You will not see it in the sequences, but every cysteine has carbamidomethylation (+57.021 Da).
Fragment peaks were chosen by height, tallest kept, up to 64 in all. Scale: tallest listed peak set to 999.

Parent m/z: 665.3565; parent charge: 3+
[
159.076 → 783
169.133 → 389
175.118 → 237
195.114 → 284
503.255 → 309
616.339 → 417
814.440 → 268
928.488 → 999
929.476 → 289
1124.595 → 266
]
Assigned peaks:
m/z 175.118: y1
m/z 503.255: y4
m/z 616.339: y5
m/z 814.440: y7
m/z 928.488: y9
m/z 1124.595: y11
m/z 159.076: b2
m/z 195.114: PP internal
Peptide candidates:
1. SALDTLTAPPVGGPTLAQER - 90%
Formula: C86H144N24O30

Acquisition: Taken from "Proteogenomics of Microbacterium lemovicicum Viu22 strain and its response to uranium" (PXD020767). Sample organism: Microbacterium sp. LEw-1055. The sample: strain: Viu22. Digested with trypsin. Analysis was carried out on Q Exactive HF.